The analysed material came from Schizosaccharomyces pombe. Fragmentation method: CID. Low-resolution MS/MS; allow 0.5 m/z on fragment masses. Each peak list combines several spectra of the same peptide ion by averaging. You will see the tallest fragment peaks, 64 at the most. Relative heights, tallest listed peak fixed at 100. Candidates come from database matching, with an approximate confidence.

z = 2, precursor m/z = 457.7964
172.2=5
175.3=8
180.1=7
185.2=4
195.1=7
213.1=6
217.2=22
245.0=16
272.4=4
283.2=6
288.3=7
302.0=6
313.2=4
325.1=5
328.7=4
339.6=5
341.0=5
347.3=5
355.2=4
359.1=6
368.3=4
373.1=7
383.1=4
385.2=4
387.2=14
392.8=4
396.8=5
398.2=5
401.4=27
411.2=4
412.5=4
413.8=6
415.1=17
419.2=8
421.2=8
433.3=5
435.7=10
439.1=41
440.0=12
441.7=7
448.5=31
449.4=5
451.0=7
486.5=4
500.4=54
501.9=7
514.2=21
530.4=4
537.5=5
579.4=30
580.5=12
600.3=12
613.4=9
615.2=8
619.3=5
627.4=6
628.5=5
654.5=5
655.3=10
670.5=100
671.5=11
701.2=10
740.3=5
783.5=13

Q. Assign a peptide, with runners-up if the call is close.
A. MLGLVILR - 99%

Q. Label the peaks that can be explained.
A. y6 at 670.5 | y4 at 500.4 | p-H2O(2+) at 448.5 | y3 at 401.4 | a2 at 217.2 | b5 at 514.2 | b4 at 415.1 | b2 at 245.0 | a4 at 387.2 | y7 at 783.5 | y6 M+1 at 671.5 | y5 at 613.4 | y1 at 175.3 | y2 at 288.3 | b6 at 627.4 | b3 at 302.0 | b7 at 740.3